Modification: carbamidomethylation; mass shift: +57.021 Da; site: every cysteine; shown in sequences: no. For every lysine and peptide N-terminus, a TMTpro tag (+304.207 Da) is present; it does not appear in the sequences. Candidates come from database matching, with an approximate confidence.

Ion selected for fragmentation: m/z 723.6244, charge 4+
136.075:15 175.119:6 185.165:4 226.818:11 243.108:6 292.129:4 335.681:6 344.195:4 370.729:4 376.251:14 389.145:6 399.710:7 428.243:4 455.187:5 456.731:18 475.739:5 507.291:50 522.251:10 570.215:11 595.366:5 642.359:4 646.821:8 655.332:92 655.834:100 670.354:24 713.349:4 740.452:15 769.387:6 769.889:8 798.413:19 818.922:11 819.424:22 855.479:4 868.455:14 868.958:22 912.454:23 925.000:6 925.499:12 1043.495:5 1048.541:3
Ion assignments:
| m/z | ion |
|---|---|
| 175.12 | y1 |
| 740.45 | y6 |
| 370.73 | y6++ |
| 855.48 | y7 |
| 428.24 | y7++ |
| 655.33 | y11++ |
| 769.39 | y13++ |
| 818.92 | y14++ |
| 868.46 | y15++ |
| 925.00 | y16++ |
| 376.25 | b1 |
| 507.29 | b2 |
| 670.35 | b3 |
| 798.41 | b4 |
| 912.45 | b5 |
| 1043.50 | b6 |
| 595.37 | y5-NH3 |
| 646.82 | y11-NH3++ |
| 642.36 | a3 |
| 243.11 | int QN |
| 292.13 | int YQ |
| 455.19 | int DPNQ |
| 570.22 | int PNQDD |
| 136.08 | Y immonium |
| 655.83 | y11++ isotope |
| 769.89 | y13++ isotope |
| 868.96 | y15++ isotope |
| 925.50 | y16++ isotope |
Peptide matches: {"AMYQNMLVVIDPNQDDQPALRR": "99%"}
PTMs: only the fixed ones; Calculated monoisotopic mass: 2890.4754 Da; Error: -2.4 ppm; Bond coverage: 13 of 21; Order taken from the database: I10-D11, P12-D15, Q17-R21

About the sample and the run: Proteins were digested with trypsin. The data come from Orbitrap Fusion Lumos.